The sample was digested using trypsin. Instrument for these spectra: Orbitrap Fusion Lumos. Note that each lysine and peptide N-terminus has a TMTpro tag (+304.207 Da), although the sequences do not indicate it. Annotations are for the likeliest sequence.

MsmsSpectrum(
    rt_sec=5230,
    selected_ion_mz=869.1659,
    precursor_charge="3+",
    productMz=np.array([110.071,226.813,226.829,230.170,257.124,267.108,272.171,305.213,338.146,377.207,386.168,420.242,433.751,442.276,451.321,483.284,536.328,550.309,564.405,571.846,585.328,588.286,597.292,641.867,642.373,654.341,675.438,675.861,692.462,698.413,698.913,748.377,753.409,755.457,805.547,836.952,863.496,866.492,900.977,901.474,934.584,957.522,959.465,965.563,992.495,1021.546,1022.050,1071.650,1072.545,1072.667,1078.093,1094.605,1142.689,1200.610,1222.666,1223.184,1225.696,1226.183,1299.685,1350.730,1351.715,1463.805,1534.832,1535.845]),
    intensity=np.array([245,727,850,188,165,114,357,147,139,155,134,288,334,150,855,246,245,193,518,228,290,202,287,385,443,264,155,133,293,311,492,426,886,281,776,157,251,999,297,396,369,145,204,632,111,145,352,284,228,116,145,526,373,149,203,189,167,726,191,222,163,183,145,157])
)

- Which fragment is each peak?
  110.071 is H immonium, 257.124 is QQ internal, 267.108 is HE internal, 305.213 is tag ion, 338.146 is AHE internal, 386.168 is EQQ internal, 451.321 is y1+, 536.328 is y6++, 564.405 is y2+, 571.846 is y7++, 654.341 is b3+, 675.438 is y3-NH3+, 692.462 is y3+, 753.409 is b4+, 805.547 is y4+, 863.496 is parent-NH3+++, 866.492 is b5+, 900.977 is b13++, 901.474 is b13++ M+1, 934.584 is y5+, 957.522 is b14++, 965.563 is b6+, 1021.546 is b15++, 1022.050 is b15++ M+1, 1071.650 is y6+, 1078.093 is b16++, 1094.605 is b7+, 1142.689 is y7+, 1222.666 is b8+, 1350.730 is b9+, 1463.805 is b10+, 1534.832 is b11+, 1535.845 is b11+ M+1

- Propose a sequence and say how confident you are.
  {"GYEVIVEQQIAHELQLK": "secure"}

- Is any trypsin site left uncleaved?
  No missed sites.

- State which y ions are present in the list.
  y1, y2, y3, y4, y5, y6 and y7.

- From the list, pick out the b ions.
  b3, b4, b5, b6, b7, b8, b9, b10, b11, b13, b14, b15 and b16.

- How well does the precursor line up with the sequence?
  The error is -0.5 ppm relative to the theoretical m/z of 869.1664.